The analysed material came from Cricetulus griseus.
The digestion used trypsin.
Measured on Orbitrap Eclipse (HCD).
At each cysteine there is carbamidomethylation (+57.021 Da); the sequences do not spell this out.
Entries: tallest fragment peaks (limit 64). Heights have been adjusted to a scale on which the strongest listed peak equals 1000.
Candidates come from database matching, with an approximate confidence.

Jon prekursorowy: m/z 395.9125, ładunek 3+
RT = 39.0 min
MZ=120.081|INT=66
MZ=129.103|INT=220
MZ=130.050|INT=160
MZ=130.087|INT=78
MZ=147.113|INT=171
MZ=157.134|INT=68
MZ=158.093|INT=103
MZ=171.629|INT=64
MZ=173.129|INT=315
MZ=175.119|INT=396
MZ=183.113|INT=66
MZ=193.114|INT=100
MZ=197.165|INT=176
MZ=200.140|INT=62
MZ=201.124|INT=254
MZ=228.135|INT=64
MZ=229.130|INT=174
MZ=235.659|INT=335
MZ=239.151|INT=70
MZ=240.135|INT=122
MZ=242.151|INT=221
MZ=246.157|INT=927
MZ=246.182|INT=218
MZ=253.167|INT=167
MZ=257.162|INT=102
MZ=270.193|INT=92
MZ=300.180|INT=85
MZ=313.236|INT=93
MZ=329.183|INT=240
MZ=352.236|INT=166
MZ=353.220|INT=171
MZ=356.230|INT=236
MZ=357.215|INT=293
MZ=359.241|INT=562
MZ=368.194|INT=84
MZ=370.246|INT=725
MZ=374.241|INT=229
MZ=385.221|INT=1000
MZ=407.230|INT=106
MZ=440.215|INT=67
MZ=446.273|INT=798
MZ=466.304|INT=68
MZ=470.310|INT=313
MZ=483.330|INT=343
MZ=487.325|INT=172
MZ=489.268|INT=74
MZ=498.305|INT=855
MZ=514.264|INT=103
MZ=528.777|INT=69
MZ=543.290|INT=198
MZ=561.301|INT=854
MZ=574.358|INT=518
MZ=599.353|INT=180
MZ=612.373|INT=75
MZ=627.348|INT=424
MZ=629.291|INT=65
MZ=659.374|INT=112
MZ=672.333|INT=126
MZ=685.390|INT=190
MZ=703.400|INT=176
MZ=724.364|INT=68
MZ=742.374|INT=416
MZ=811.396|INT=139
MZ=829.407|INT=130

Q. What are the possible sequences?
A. KQILESIQVK, 0.99

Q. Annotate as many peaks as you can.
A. 370.246 is b3, 574.358 is y5, 483.330 is b4, 357.215 is y3-17, 329.183 is internal-SIQ, 356.230 is y3-18, 374.241 is y3, 129.103 is y1-18, 246.182 is y2, 685.390 is y6-18, 703.400 is y6, 487.325 is y4, 353.220 is b3-17, 147.113 is y1, 352.236 is b3-18, 240.135 is b2-17, 257.162 is b2, 130.087 is y1-17, 612.373 is b5, 239.151 is b2-18, 466.304 is b4-17, 120.081 is b2-18^2

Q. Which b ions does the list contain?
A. b2, b3, b4 and b5.

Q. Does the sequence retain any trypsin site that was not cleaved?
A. 1 altogether: after K1.